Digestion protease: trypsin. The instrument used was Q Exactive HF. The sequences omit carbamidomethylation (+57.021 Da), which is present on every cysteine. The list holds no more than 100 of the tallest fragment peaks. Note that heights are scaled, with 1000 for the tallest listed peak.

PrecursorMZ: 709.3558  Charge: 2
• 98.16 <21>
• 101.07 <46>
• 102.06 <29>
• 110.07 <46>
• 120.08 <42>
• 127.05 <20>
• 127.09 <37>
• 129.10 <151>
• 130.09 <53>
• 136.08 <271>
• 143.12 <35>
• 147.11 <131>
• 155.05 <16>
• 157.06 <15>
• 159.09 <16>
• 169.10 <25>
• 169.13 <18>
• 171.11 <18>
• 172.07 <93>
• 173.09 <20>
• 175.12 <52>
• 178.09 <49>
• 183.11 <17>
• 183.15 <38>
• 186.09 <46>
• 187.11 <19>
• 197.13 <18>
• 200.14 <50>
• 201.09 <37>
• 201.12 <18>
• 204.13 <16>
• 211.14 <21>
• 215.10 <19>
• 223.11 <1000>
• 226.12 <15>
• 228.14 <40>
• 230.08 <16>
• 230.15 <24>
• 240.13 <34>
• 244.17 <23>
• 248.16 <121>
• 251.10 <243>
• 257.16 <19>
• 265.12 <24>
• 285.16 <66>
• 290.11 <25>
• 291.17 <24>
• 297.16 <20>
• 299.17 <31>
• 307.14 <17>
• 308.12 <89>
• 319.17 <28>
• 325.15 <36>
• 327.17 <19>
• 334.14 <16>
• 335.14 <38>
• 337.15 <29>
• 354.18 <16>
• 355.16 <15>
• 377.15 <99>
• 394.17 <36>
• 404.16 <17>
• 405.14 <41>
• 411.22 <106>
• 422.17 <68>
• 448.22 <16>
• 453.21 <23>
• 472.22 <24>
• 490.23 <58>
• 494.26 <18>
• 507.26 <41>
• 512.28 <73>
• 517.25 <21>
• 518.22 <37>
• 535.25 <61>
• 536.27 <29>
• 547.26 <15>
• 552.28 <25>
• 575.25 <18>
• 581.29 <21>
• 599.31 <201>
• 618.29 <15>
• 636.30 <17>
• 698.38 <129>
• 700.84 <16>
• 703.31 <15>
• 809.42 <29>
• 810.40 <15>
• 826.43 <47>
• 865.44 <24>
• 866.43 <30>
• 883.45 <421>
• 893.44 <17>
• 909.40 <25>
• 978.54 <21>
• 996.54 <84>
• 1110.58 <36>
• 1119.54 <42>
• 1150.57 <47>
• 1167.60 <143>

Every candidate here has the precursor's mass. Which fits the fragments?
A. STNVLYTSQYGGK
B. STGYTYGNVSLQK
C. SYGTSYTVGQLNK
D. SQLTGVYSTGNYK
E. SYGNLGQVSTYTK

E = SYGNLGQVSTYTK. In terms of matched b and y ions, the counts are 4 for A, 1 for B, 5 for C, 1 for D and 15 for E.

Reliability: secure, 99%
Interpreted peaks: 223.11 = a2, 883.45 = y8, 136.08 = imm. Y, 251.10 = b2, 599.31 = y5, 129.10 = y1-H2O, 1167.60 = y11, 147.11 = y1, 698.38 = y6, 248.16 = y2, 411.22 = y3, 172.07 = internal GN, 308.12 = b3, 996.54 = y9, 512.28 = y4, 422.17 = b4, 285.16 = internal GNL, 535.25 = b5, 130.09 = y1-NH3, 200.14 = internal NL-CO, 1150.57 = y11-NH3, 826.43 = y7, 101.07 = imm. Q, 186.09 = internal GQ, 405.14 = b4-NH3, 507.26 = a5, 228.14 = internal NL, 335.14 = internal YGN, 518.22 = b5-NH3, 394.17 = a4, 1110.58 = y10, 143.12 = internal LG-CO, 299.17 = internal LGQ, 866.43 = y8-NH3, 169.10 = internal VS-H2O, 290.11 = b3-H2O, 865.44 = y8-H2O, 230.15 = y2-H2O, 265.12 = internal TY, 517.25 = b5-H2O, 581.29 = y5-H2O, 187.11 = internal VS, 494.26 = y4-H2O, 171.11 = internal LG, 575.25 = b6-NH3, 404.16 = b4-H2O, 448.22 = internal YGNL, 700.84 = precursor-NH3(2+), 703.31 = b7-NH3